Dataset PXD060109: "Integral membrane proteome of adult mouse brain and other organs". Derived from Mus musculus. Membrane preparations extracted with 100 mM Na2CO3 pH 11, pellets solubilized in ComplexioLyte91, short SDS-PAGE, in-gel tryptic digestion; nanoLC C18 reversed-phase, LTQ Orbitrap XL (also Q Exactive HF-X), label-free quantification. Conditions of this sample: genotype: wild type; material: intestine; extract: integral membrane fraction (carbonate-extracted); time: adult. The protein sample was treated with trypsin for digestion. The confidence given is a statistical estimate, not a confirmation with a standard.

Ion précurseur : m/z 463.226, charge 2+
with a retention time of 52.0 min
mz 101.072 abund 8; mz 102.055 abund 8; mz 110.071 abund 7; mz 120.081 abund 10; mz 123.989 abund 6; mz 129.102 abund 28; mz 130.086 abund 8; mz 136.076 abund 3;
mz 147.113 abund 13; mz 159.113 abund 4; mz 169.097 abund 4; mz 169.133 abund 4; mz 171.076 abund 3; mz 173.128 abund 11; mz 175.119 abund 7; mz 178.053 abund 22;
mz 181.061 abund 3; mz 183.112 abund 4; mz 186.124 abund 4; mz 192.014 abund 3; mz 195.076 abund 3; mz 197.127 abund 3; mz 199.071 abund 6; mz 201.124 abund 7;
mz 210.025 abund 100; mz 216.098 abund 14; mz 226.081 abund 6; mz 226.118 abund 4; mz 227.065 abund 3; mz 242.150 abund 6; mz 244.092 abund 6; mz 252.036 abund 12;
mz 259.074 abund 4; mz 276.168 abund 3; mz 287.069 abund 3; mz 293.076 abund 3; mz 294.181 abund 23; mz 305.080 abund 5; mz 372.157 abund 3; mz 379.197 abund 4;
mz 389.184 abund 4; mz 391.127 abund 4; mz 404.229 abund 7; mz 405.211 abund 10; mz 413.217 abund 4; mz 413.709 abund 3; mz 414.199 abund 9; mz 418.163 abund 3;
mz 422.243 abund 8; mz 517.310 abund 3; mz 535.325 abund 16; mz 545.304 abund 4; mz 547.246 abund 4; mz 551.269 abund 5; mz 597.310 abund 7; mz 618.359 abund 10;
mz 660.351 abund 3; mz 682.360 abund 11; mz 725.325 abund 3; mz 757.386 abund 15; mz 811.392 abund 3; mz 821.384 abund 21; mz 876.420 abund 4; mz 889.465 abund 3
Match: NEM(ox)LQFK
Conf.: 99%
Alternatives: none in contention
Mods: oxidation on M3 | Explained intensity: 38% | Bonds covered: 6 of 6 | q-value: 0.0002 | Source protein: Sucrase-isomaltase, intestinal (Mgam, A0A571BF69) | Neutral mass: 924.437 Da | Order not shown by the fragments: none
Annotation:
mz,ion
147.11,y1
294.18,y2
422.24,y3
535.33,y4
682.36,y5
811.39,y6
244.09,b2
391.13,b3
129.10,y1-H2O
130.09,y1-NH3
276.17,y2-H2O
404.23,y3-H2O
405.21,y3-NH3
517.31,y4-H2O
618.36,y5-CH4SO
226.08,b2-H2O
227.07,b2-NH3
216.10,a2
389.18,internal M(ox)LQ
101.07,imm. Q
102.06,imm. E
120.08,imm. F